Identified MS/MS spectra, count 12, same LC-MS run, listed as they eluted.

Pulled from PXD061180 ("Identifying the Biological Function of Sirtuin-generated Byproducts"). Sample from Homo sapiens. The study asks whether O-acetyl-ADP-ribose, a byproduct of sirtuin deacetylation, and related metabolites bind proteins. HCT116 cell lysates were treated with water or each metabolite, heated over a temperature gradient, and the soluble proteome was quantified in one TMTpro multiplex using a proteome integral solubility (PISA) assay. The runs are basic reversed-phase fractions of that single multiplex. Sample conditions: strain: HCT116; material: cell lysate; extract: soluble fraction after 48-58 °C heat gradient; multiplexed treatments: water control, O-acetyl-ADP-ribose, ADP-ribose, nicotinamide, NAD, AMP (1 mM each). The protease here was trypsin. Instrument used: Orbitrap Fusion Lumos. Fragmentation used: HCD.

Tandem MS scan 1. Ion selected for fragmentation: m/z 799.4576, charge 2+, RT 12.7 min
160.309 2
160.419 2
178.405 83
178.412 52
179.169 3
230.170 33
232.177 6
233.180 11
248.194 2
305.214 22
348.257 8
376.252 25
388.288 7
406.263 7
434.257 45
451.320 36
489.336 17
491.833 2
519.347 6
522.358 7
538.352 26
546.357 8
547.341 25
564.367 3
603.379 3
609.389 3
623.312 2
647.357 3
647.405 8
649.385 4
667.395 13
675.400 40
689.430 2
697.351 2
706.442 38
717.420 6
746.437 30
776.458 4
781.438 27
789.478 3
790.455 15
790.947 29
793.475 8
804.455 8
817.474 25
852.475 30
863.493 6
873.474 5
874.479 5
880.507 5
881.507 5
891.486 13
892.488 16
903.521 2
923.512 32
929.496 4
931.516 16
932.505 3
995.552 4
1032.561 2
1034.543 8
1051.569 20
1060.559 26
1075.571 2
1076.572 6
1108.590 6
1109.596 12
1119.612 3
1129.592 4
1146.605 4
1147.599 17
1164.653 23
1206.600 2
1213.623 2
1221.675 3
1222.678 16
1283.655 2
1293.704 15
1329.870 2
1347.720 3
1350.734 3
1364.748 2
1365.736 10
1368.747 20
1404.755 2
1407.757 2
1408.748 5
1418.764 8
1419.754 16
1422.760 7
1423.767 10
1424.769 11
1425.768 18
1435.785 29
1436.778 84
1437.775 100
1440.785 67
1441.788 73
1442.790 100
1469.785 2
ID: [+304.2071]-ELQAANESK[+304.2071]
Chance of being right: 99%
Cleavages seen: 8 of 8
From protein: Switch-associated protein 70 (SWAP70, Q9UH65)
Residues: 343-351
Labelled peaks:
434.257 b1
675.400 b3
451.320 y1
923.512 y6
746.437 b4
852.475 y5
790.947 precursor-NH3²⁺
781.438 y4
538.352 y2
1060.559 b7
547.341 b2
817.474 b5
1164.653 y8
305.214 cleaved tag
1051.569 y7
1147.599 b8
931.516 b6
790.455 precursor-H2O²⁺
667.395 y3
1034.543 y7-NH3
647.405 a3
406.263 a1
519.347 a2
649.385 y3-H2O
789.478 a5
1032.561 a7
903.521 a6

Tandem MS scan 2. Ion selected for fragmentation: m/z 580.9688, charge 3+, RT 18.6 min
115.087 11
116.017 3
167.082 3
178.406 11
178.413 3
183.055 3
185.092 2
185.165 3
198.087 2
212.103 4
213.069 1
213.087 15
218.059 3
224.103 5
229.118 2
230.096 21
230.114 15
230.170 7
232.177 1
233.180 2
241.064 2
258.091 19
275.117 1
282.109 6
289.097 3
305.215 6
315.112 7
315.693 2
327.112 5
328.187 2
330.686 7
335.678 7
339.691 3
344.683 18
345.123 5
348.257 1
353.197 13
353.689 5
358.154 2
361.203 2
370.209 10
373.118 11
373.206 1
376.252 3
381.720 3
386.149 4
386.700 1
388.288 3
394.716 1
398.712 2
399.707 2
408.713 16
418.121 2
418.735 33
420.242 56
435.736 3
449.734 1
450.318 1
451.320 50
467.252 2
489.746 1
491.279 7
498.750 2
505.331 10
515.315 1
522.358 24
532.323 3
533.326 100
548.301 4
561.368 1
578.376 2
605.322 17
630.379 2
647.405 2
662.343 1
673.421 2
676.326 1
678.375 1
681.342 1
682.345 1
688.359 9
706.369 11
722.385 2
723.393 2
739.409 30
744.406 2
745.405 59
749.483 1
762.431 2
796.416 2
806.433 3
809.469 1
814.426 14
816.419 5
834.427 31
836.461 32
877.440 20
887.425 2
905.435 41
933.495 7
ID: [+304.2071]-DIPDC[+57.0215]PC[+57.0215]GAK[+304.2071]
Chance of being right: 99%
Cleavages seen: 8 of 9
From protein: Programmed cell death protein 2 (PDCD2, Q16342)
Residues: 277-286
Labelled peaks:
533.326 b2
745.405 b4
420.242 b1
451.320 y1
905.435 b5
418.735 y5²⁺
836.461 y5
739.409 y4
522.358 y2
230.096 internal C[+57.0215]P-CO
877.440 a5
258.091 internal C[+57.0215]P
213.087 internal PD
373.118 internal PDC[+57.0215]
505.331 a2
370.209 y4²⁺
315.112 internal PC[+57.0215]G
305.215 cleaved tag
386.149 internal PC[+57.0215]GA
289.097 internal C[+57.0215]GA
218.059 internal C[+57.0215]G
418.121 internal C[+57.0215]PC[+57.0215]
498.750 y6²⁺
722.385 y4-NH3
630.379 b3
185.092 internal PD-CO
887.425 b5-H2O
515.315 b2-H2O
561.368 y3-H2O

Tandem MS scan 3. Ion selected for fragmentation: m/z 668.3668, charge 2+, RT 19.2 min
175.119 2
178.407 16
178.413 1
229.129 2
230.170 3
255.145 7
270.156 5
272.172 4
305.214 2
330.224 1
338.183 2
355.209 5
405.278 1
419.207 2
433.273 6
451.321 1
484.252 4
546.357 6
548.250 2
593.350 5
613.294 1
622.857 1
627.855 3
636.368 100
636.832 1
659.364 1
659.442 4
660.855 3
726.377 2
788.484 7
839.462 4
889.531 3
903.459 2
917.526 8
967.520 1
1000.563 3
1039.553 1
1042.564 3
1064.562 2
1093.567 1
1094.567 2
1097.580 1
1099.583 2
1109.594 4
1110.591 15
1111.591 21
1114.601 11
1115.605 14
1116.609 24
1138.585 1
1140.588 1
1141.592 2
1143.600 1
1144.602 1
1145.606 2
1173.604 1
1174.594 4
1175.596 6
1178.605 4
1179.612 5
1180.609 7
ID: [+304.2071]-QLLEEM[+15.9949]PR
Chance of being right: 99%
Cleavages seen: 7 of 7
From protein: Bridging integrator 3 (BIN3, Q9NQY0)
Residues: 178-185
Labelled peaks:
636.368 precursor-CH4SO²⁺
917.526 b5
255.145 y2-NH3
788.484 b4
433.273 b1
546.357 b2
355.209 y3-CH4SO
484.252 y4-CH4SO
659.442 b3
839.462 y7-CH4SO
272.172 y2
1000.563 b6-CH4SO
889.531 a5
175.119 y1
305.214 cleaved tag
548.250 y4
1064.562 b6
419.207 y3
903.459 y7
726.377 y6-CH4SO
1145.606 b7-H2O 13C2
1144.602 b7-H2O 13C
659.364 precursor-H2O²⁺
405.278 a1
1143.600 b7-H2O
613.294 y5-CH4SO

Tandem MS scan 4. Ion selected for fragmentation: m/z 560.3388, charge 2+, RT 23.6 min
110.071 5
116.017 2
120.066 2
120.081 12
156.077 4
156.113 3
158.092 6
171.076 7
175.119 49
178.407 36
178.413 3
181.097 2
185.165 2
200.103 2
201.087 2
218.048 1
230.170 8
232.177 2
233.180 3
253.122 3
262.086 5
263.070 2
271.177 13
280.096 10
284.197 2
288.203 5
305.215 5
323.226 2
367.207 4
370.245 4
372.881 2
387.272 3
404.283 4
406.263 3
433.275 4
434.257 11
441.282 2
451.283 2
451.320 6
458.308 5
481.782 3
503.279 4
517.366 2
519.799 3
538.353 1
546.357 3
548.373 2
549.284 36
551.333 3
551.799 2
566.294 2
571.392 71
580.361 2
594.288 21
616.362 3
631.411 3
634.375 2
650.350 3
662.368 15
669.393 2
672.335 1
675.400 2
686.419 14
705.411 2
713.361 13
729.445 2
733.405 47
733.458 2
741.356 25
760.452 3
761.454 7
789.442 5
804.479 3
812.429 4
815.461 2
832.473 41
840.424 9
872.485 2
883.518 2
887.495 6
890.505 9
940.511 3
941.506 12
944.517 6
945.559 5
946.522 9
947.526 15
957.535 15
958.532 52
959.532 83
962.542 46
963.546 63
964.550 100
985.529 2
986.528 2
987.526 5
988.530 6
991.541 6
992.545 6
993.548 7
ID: [+304.2071]-EDIAVIR
Chance of being right: 99%
Cleavages seen: 6 of 6
From protein: General transcription and DNA repair factor IIH helicase subunit XPD (ERCC2, P18074)
Residues: 512-518
Labelled peaks:
571.392 y5
175.119 y1
733.405 b4
832.473 b5
549.284 b2
662.368 b3
686.419 y6
271.177 y2-NH3
434.257 b1
158.092 y1-NH3
945.559 b6
305.215 cleaved tag
458.308 y4
288.203 y2
370.245 y3-NH3
804.479 a5
551.333 precursor-H2O²⁺
406.263 a1
387.272 y3
634.375 a3
284.197 internal IAV
669.393 y6-NH3
705.411 a4
441.282 y4-NH3

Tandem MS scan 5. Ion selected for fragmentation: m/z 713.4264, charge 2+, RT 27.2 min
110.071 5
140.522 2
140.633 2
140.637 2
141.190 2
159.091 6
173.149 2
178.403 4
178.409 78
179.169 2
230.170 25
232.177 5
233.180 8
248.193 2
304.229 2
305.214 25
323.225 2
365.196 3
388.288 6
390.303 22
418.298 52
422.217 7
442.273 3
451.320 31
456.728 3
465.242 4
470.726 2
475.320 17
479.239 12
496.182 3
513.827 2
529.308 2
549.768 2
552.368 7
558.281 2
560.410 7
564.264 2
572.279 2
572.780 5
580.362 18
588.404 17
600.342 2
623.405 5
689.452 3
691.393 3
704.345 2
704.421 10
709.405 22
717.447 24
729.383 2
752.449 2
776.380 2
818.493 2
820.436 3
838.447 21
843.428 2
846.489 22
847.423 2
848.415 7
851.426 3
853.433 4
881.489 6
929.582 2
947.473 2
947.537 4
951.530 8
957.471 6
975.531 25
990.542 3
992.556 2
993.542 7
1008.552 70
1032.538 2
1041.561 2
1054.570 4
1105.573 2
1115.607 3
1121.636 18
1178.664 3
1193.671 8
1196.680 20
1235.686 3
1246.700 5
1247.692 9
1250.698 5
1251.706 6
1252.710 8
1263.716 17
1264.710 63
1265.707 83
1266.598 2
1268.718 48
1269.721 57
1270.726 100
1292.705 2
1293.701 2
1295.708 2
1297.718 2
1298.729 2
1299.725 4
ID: [+304.2071]-IGLEEEK[+304.2071]
Chance of being right: 99%
Cleavages seen: 6 of 6
From protein: Tyrosine-protein phosphatase non-receptor type 2 (PTPN2, P17706)
Residues: 318-324
Labelled peaks:
1008.552 y6
418.298 b1
451.320 y1
305.214 cleaved tag
975.531 b6
717.447 b4
709.405 y3
390.303 a1
846.489 b5
838.447 y4
580.362 y2
588.404 b3
475.320 b2
704.421 precursor-H2O²⁺
951.530 y5
560.410 a3
947.537 a6
990.542 y6-H2O
820.436 y4-H2O
691.393 y3-H2O
689.452 a4
818.493 a5

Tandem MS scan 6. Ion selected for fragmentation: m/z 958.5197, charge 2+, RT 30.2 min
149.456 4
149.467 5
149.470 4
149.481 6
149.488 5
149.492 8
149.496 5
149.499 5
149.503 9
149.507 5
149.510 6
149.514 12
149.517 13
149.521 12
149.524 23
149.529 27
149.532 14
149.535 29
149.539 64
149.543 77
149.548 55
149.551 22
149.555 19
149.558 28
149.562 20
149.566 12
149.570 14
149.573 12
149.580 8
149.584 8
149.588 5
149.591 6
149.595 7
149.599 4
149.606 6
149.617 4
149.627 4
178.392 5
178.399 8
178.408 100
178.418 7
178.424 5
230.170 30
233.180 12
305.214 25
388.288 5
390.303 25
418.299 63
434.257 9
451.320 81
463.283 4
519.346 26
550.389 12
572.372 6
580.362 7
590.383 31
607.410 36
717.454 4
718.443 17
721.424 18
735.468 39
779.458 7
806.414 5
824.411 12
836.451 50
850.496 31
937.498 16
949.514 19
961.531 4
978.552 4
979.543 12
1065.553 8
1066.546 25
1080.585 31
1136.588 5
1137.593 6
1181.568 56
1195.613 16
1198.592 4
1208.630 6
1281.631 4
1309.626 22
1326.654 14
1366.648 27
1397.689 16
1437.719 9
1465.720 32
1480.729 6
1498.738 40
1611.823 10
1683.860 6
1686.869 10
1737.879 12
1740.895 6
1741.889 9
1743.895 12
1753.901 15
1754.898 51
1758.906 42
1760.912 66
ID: [+304.2071]-ITAMDTEDQGVK[+304.2071]
Chance of being right: 99%
Cleavages seen: 11 of 11
From protein: Ran-binding protein 3 (RANBP3, Q9H6Z4)
Residues: 475-486
Labelled peaks:
451.320 y1
418.299 b1
1181.568 b8
836.451 b5
1498.738 y11
735.468 y4
607.410 y3
1465.720 b11
1080.585 y7
590.383 b3
850.496 y5
1366.648 b10
519.346 b2
390.303 a1
1066.546 b7
305.214 cleaved tag
1309.626 b9
949.514 precursor-H2O²⁺
721.424 b4
718.443 y4-NH3
937.498 b6
1195.613 y8
1397.689 y10
1326.654 y9
550.389 y2
979.543 y6
1437.719 a11
1480.729 y11-H2O
572.372 b3-H2O
1281.631 a9
961.531 y6-H2O
717.454 y4-H2O

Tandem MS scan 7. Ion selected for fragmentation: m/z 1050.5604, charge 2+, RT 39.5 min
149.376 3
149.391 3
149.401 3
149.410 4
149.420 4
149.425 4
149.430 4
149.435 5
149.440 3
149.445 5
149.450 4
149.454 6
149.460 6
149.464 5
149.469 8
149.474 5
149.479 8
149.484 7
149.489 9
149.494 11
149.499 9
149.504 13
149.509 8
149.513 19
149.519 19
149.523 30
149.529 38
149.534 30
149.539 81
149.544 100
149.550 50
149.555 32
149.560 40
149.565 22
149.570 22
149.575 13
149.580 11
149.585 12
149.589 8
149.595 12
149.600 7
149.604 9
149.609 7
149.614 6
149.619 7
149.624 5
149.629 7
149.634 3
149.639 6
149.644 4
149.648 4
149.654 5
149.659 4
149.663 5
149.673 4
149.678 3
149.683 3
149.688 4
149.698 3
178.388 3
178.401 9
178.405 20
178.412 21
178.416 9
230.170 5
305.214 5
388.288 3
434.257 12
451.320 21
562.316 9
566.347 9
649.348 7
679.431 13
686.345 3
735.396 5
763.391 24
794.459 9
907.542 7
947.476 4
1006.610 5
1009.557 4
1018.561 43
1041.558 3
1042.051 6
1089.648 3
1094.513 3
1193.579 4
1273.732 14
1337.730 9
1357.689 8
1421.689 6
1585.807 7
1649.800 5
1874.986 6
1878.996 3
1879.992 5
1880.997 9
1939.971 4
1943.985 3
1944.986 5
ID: [+304.2071]-EQSNPSM[+15.9949]VLDIDK[+304.2071]
Chance of being right: 90%
Cleavages seen: 11 of 12
From protein: Rho-associated protein kinase 1 (ROCK1, Q13464)
Residues: 1160-1172
Labelled peaks:
1018.561 precursor-CH4SO²⁺
763.391 b4
451.320 y1
1273.732 y9-CH4SO
679.431 y3
434.257 b1
566.347 y2
562.316 b2
1337.730 y9
794.459 y4
1357.689 b10-CH4SO
907.542 y5
1585.807 b12-CH4SO
649.348 b3
1421.689 b10
1042.051 precursor-NH3²⁺
1006.610 y6
735.396 a4
305.214 cleaved tag
1649.800 b12
947.476 b6
1193.579 b8
1041.558 precursor-H2O²⁺
1089.648 y7-CH4SO
1094.513 b7

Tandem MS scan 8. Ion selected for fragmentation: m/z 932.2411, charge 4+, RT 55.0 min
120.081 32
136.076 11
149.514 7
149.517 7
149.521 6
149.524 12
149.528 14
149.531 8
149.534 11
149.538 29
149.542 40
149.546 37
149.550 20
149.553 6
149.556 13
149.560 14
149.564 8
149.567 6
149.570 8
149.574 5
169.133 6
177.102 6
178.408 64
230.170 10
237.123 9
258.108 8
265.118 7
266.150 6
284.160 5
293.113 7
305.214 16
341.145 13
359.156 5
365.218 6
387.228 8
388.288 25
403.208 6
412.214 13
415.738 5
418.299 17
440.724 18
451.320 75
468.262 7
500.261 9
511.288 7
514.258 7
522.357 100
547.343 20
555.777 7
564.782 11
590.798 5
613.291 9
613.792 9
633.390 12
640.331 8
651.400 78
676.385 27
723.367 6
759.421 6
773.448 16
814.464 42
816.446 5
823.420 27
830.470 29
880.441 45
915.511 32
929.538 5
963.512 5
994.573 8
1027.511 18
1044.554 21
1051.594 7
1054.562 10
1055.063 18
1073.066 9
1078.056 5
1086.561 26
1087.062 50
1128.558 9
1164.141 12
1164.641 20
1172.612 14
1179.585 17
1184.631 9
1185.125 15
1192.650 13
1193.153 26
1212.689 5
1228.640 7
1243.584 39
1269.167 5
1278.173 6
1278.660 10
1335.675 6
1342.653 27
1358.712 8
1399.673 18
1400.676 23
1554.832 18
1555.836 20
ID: [+304.2071]-LEEM[+15.9949]GFTDVGPENK[+304.2071]PVSVQETYEAK[+304.2071]
Chance of being right: 99%
Cleavages seen: 19 of 24
From protein: Septin-10 (SEPTIN10, Q9P0V9)
Residues: 327-351
Labelled peaks:
522.357 y2
651.400 y3
451.320 y1
1087.062 b14²⁺ 13C
880.441 b5
814.464 y4
1243.584 b8
120.081 imm F
915.511 y5
823.420 b4
1342.653 b9
676.385 b3
1086.561 b14²⁺
1193.153 y16²⁺ 13C
1400.676 b10 13C
1044.554 y6
547.343 b2
1164.641 y15²⁺ 13C
1555.836 y11 13C
1027.511 b6
1554.832 y11
1399.673 b10
418.299 b1
1179.585 b8-CH4SO
305.214 cleaved tag
773.448 internal PENK[+304.2071]
1185.125 b16²⁺ 13C
1172.612 y7
1192.650 y16²⁺
341.145 internal PEN
633.390 y3-H2O
1164.141 y15²⁺
136.076 imm Y
1278.660 b9-CH4SO
237.123 internal TY-CO
1184.631 b16²⁺
1128.558 b7
1358.712 y9
640.331 internal PVSVQE
258.108 internal QE
265.118 internal TY
293.113 internal YE
511.288 internal PVSVQ
759.421 b4-CH4SO
1335.675 b10-CH4SO
266.150 internal PVS-H2O
284.160 internal PVS
359.156 internal QET
1078.056 b14-NH3²⁺
816.446 b5-CH4SO
1269.167 b18-NH3²⁺
963.512 b6-CH4SO

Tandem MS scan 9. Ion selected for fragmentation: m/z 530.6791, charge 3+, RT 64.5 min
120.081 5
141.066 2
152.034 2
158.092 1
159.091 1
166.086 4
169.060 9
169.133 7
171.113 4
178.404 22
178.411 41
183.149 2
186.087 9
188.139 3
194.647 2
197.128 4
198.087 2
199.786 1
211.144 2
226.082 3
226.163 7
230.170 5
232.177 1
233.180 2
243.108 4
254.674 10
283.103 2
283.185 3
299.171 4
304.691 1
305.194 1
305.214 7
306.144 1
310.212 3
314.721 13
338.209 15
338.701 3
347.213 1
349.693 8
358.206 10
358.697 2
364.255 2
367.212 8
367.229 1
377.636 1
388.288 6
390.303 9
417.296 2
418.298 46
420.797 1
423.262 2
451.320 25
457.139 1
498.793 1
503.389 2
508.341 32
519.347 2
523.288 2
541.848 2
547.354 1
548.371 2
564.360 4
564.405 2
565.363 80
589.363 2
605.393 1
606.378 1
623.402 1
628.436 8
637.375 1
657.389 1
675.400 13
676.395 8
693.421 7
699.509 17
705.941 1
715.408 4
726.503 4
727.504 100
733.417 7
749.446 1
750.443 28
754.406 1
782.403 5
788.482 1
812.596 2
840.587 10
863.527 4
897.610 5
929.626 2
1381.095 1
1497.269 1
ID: [+304.2071]-IIPVIGQGGK[+304.2071]
Chance of being right: 99%
Cleavages seen: 8 of 9
From protein: High affinity cAMP-specific and IBMX-insensitive 3',5'-cyclic phosphodiesterase 8A (PDE8A, O60658)
Residues: 306-315
Labelled peaks:
727.504 b4
565.363 y3
418.298 b1
508.341 y2
750.443 y5
451.320 y1
699.509 a4
254.674 y2²⁺
840.587 b5
186.087 internal GQ
390.303 a1
367.212 y5-NH3²⁺
676.395 y4-NH3
628.436 b3
733.417 y5-NH3
305.214 cleaved tag
169.133 internal PV-CO
693.421 y4
226.163 y1²⁺
897.610 b6
243.108 internal GQG
863.527 y6
197.128 internal PV
171.113 internal IG
299.171 internal IGQ
338.701 y4-NH3²⁺
283.185 y3²⁺
310.212 internal IPV
503.389 a2
183.149 internal IP-CO
211.144 internal IP
812.596 a5
158.092 internal GQ-CO
547.354 y3-H2O
347.213 y4²⁺

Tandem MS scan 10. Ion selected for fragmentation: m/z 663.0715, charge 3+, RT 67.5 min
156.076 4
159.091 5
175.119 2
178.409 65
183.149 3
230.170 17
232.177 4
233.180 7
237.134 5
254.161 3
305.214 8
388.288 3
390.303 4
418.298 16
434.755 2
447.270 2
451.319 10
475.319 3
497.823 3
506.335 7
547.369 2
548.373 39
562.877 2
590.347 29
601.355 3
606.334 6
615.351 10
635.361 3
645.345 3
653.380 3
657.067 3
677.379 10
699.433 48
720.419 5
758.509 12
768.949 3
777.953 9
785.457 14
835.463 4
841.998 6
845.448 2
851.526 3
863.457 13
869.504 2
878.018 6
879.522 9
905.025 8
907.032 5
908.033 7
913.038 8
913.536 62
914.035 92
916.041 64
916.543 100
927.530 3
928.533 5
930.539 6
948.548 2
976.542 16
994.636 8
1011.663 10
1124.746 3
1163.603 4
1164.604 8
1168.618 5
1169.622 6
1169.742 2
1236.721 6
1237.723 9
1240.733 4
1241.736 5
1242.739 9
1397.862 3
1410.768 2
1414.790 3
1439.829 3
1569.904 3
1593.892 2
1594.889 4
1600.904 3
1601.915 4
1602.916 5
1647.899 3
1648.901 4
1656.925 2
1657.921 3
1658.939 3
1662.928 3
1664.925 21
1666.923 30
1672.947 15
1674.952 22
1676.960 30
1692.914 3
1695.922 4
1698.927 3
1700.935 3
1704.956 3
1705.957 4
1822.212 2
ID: [+304.2071]-LGDSWLPRPIPK[+304.2071]
Chance of being right: 99%
Cleavages seen: 9 of 11
From protein: E3 ubiquitin-protein ligase CBL (CBL, P22681)
Residues: 586-597
Labelled peaks:
699.433 y9²⁺
548.373 y2
590.347 b3
976.542 b6
418.298 b1
785.457 y11²⁺
863.457 b5
758.509 y4
677.379 b4
451.319 y1
615.351 b8²⁺
1011.663 y6
305.214 cleaved tag
994.636 y6-NH3
506.335 y6²⁺
720.419 b10²⁺
159.091 imm W
835.463 a5
390.303 a1
475.319 b2
1439.829 b10
1569.904 y11
1124.746 y7
657.067 precursor-H2O³⁺
1397.862 y9
497.823 y6-NH3²⁺
768.949 b11²⁺
845.448 b5-H2O
948.548 a6
562.877 y7²⁺

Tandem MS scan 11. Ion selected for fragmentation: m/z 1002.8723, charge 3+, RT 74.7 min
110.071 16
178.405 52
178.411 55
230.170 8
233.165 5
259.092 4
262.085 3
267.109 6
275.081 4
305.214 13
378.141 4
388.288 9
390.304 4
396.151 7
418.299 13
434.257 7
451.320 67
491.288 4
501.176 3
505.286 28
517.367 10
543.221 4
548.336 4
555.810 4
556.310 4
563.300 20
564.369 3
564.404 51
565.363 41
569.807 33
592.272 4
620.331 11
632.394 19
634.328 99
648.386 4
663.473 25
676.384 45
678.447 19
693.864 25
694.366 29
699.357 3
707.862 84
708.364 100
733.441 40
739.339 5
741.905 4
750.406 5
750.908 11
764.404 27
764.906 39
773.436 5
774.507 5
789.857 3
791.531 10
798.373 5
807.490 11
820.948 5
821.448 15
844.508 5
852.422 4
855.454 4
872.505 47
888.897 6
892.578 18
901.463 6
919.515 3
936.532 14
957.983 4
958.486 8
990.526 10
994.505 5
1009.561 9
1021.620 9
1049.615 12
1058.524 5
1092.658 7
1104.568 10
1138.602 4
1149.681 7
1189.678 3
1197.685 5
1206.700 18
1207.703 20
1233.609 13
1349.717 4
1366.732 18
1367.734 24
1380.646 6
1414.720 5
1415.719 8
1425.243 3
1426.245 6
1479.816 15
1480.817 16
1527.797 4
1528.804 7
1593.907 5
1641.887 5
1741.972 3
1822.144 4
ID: [+304.2071]-EEIPVHEEFILC[+57.0215]GGAETQVLK[+304.2071]
Chance of being right: 99%
Cleavages seen: 20 of 20
From protein: Lipid droplet-associated hydrolase (LDAH, Q9H6V9)
Residues: 7-27
Labelled peaks:
708.364 b9²⁺ 13C
634.328 b8²⁺
707.862 b9²⁺
451.320 y1
564.404 y2
872.505 b5
676.384 b3
764.906 b10²⁺ 13C
569.807 b7²⁺
505.286 b6²⁺
764.404 b10²⁺
663.473 y3
1367.734 y10 13C
1207.703 y9 13C
563.300 b2
892.578 y5
1366.732 y10
1206.700 y9
1480.817 y11 13C
110.071 imm H
1479.816 y11
305.214 cleaved tag
990.526 y15-H2O²⁺
791.531 y4
1021.620 y6
1009.561 b6
958.486 b14²⁺ 13C
1415.719 b9 13C
434.257 b1
1149.681 y8
1528.804 b10 13C
396.151 internal HEE
1092.658 y7
267.109 internal HE
1414.720 b9
844.508 a5
820.948 b11²⁺
773.436 b4
774.507 y4-NH3
739.339 internal PVHEEF
275.081 internal C[+57.0215]GG
1349.717 y10-NH3
1527.797 b10
648.386 a3
592.272 internal PVHEE
259.092 internal EE
543.221 internal HEEF
378.141 internal HEE-H2O
1138.602 b7
957.983 b14²⁺
1189.678 y9-NH3
Apparently also in the isolation window: [+304.2071]-IVDTPC[+57.0215]NEM[+15.9949]NTDTFLEEINK[+304.2071] (3+, m/z 1003.16): b2 517.367, y2 565.363, b3 632.394, y3 678.447, b4 733.441, y4 807.490, y5 936.532, y6 1049.615, b7 1104.568, b8 1233.609, b9 1380.646

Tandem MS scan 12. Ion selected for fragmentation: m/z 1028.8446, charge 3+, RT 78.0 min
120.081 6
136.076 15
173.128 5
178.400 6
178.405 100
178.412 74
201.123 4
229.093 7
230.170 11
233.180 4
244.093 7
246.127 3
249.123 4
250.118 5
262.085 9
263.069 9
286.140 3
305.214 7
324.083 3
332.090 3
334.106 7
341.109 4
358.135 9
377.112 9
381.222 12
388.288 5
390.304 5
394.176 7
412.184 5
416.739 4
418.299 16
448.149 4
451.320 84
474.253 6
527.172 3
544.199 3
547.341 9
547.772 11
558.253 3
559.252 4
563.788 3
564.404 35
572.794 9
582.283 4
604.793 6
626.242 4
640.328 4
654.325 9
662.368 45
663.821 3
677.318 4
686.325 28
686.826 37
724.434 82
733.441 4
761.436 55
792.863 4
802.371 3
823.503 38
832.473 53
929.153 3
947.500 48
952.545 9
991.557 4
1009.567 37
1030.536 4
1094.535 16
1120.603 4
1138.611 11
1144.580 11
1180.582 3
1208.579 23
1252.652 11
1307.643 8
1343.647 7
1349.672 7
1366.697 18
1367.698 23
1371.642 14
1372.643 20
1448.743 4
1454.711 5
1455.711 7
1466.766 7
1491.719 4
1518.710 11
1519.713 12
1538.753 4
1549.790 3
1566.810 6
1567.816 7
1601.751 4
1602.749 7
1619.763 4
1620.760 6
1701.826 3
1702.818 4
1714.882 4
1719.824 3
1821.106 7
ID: [+304.2071]-LEDVADM[+15.9949]NYFTVNNEGEVC[+57.0215]IK[+304.2071]
Chance of being right: 99%
Cleavages seen: 20 of 20
From protein: Long-chain-fatty-acid--CoA ligase 5 (ACSL5, Q9ULC5)
Residues: 476-496
Labelled peaks:
451.320 y1
724.434 y3
761.436 b4
832.473 b5
947.500 b6
662.368 b3
823.503 y4
1009.567 y6
564.404 y2
1208.579 b8
1367.698 y9 13C
1372.643 b9 13C
1366.697 y9
1094.535 b7
418.299 b1
136.076 imm Y
1371.642 b9
1519.713 b10 13C
1144.580 b8-CH4SO
1138.611 y7
1518.710 b10
1252.652 y8
263.069 internal DM[+15.9949]
377.112 internal DM[+15.9949]N
547.341 b2
262.085 internal M[+15.9949]N
358.135 internal NNE
952.545 y5
1307.643 b9-CH4SO
244.093 internal NE
1567.816 y11 13C
229.093 internal NN
394.176 internal YFT-H2O
1349.672 y9-NH3
305.214 cleaved tag
1455.711 b10-CH4SO 13C
1343.647 a9
334.106 internal ADM[+15.9949]
1602.749 b11-H2O 13C
1566.810 y11
1620.760 b11 13C
120.081 imm F
1454.711 b10-CH4SO
412.184 internal YFT
173.128 internal TV-CO
390.304 a1
733.441 a4
448.149 internal ADM[+15.9949]N
1120.603 y7-H2O
1601.751 b11-H2O
1619.763 b11
1030.536 b7-CH4SO
1448.743 y10-NH3
249.123 internal FT
991.557 y6-H2O
201.123 internal TV
1549.790 y11-NH3
286.140 internal DVA
1180.582 a8